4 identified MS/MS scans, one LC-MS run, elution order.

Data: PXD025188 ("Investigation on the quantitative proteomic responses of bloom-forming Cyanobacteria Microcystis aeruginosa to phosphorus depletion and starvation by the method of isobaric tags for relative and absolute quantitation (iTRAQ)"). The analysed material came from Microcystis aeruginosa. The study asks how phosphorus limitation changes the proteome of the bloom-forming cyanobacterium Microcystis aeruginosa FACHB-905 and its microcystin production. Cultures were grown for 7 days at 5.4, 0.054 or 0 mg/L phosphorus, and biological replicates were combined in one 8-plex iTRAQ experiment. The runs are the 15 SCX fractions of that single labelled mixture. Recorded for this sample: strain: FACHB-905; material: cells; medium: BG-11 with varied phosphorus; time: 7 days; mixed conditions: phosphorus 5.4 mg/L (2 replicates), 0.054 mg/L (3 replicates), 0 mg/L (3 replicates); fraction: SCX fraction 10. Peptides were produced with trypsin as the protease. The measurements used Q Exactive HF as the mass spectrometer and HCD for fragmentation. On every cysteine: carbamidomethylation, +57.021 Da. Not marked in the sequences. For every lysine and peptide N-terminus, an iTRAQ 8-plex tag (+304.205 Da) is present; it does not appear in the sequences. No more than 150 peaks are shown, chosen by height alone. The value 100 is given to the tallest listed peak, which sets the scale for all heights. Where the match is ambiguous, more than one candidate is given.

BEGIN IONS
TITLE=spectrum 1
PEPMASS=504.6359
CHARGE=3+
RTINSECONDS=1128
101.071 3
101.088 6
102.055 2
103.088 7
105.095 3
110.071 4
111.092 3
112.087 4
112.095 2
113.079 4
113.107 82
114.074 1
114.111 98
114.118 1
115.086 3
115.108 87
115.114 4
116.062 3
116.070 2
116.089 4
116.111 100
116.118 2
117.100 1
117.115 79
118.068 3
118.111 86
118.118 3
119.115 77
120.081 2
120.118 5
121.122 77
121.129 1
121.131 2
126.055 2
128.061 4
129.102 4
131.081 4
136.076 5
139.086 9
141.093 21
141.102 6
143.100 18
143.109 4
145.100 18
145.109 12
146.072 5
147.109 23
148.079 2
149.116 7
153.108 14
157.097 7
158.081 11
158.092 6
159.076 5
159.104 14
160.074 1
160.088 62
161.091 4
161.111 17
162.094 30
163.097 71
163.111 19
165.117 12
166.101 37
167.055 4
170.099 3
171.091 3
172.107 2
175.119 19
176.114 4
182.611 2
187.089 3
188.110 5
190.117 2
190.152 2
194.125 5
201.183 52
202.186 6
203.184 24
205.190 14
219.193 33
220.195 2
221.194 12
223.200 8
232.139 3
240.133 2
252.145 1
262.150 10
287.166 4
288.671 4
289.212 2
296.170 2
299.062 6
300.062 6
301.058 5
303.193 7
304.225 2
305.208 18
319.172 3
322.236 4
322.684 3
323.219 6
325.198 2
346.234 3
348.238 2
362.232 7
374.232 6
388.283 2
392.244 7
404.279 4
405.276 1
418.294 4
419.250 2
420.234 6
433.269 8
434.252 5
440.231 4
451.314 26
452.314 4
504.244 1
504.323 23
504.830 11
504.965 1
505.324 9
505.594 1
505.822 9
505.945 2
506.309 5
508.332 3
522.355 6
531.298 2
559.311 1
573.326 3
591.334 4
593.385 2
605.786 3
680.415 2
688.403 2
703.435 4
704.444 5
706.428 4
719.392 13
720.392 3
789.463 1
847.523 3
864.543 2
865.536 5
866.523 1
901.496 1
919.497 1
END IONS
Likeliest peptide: QASAGLSAAK
Reliability: very likely
Fragment assignments:
451.314: y1
522.355: y2
593.385: y3
680.415: y4
433.269: b1
591.334: b3
719.392: b5
919.497: b7
573.326: b3-H2O
901.496: b7-H2O
405.276: a1
101.071: imm(Q)
305.208: cleaved tag
113.107: tag reporter
114.111: tag reporter
114.118: tag reporter
115.108: tag reporter
115.114: tag reporter
116.111: tag reporter
116.118: tag reporter
117.115: tag reporter
118.111: tag reporter
118.118: tag reporter
119.115: tag reporter
120.118: tag reporter
121.122: tag reporter
452.314: y1 iso1
720.392: b5 iso1

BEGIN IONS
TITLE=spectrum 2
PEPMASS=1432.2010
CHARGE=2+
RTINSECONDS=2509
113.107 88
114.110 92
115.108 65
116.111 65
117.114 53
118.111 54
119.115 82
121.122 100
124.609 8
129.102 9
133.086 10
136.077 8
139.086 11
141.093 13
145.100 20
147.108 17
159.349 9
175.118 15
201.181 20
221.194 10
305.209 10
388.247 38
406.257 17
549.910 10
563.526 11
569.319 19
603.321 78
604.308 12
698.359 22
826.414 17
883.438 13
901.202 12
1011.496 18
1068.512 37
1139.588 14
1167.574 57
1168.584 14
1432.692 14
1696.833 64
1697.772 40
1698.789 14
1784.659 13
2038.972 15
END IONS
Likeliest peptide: TYEQGQGVPCLFAVYQDATGQAR
Reliability: very likely
Fragment assignments:
175.118: y1
603.321: y6
1696.833: y15
406.257: b1
569.319: b2
698.359: b3
826.414: b4
883.438: b5
1011.496: b6
1068.512: b7
1167.574: b8
1139.588: a8
136.077: imm(Y)
305.209: cleaved tag
113.107: tag reporter
114.110: tag reporter
115.108: tag reporter
116.111: tag reporter
117.114: tag reporter
118.111: tag reporter
119.115: tag reporter
121.122: tag reporter
1168.584: b8 iso1

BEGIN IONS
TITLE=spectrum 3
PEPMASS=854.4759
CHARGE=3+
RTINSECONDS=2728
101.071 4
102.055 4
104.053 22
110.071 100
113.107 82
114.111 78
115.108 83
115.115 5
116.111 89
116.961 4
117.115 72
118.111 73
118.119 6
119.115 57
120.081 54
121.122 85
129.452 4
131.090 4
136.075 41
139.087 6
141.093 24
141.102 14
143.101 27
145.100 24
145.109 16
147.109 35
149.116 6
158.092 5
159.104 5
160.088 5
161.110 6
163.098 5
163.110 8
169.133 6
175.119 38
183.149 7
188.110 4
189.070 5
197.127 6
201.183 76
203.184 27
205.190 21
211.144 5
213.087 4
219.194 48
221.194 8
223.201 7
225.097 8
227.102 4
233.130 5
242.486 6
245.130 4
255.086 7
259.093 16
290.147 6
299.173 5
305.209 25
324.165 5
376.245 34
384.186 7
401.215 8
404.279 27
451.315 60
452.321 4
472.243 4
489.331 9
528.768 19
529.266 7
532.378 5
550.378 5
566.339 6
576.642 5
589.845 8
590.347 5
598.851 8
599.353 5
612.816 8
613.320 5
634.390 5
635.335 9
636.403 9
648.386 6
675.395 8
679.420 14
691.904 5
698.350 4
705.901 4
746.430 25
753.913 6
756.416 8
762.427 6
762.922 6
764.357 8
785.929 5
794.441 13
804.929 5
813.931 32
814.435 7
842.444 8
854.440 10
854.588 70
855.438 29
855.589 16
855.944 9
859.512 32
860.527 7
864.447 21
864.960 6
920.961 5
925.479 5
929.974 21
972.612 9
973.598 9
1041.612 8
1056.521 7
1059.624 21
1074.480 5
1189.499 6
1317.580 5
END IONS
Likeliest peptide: ALGEALISHVNNLMDLDK
Reliability: near certain
Fragment assignments:
451.315: y1
566.339: y2
679.420: y3
794.441: y4
925.479: y5
376.245: b1
489.331: b2
675.395: b4
746.430: b5
859.512: b6
972.612: b7
1059.624: b8
598.851: b9²⁺
648.386: b10²⁺
762.427: b12²⁺
1041.612: b8-H2O
589.845: b9-H2O²⁺
753.913: b12-NH3²⁺
324.165: int(SHV)
102.055: imm(E)
104.053: imm(M)
110.071: imm(H)
305.209: cleaved tag
113.107: tag reporter
114.111: tag reporter
115.108: tag reporter
115.115: tag reporter
116.111: tag reporter
117.115: tag reporter
118.111: tag reporter
118.119: tag reporter
119.115: tag reporter
121.122: tag reporter
452.321: y1 iso1
590.347: b9-H2O²⁺ iso1
599.353: b9²⁺ iso1
762.922: b12²⁺ iso1

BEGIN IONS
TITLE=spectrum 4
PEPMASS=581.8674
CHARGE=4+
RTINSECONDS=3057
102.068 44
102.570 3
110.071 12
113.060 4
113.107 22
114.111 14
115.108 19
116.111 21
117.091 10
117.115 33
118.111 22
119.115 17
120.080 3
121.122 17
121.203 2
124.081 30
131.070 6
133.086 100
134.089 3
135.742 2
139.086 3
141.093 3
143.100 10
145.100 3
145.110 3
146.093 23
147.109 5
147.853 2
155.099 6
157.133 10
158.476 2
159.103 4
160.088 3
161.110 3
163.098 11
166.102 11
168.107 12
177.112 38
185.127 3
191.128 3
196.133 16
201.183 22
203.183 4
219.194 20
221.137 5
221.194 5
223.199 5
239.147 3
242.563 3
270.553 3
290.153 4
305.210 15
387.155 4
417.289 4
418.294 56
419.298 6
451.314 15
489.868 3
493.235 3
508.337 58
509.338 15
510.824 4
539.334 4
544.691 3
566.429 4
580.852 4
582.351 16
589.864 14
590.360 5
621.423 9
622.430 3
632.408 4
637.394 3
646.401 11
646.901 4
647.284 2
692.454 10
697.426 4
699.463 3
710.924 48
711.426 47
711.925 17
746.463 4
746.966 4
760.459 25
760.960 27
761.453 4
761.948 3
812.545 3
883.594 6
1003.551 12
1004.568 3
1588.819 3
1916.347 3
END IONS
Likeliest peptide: IPLALAHGTLEVLALGK
Reliability: near certain
Fragment assignments:
451.314: y1
508.337: y2
621.423: y3
692.454: y4
418.294: b1
699.463: b4
812.545: b5
883.594: b6
510.824: b7²⁺
539.334: b8²⁺
589.864: b9²⁺
646.401: b10²⁺
710.924: b11²⁺
760.459: b12²⁺
637.394: b10-H2O²⁺
110.071: imm(H)
305.210: cleaved tag
113.107: tag reporter
114.111: tag reporter
115.108: tag reporter
116.111: tag reporter
117.115: tag reporter
118.111: tag reporter
119.115: tag reporter
121.122: tag reporter
419.298: b1 iso1
509.338: y2 iso1
590.360: b9²⁺ iso1
622.430: y3 iso1
646.901: b10²⁺ iso1
711.426: b11²⁺ iso1
711.925: b11²⁺ iso2
760.960: b12²⁺ iso1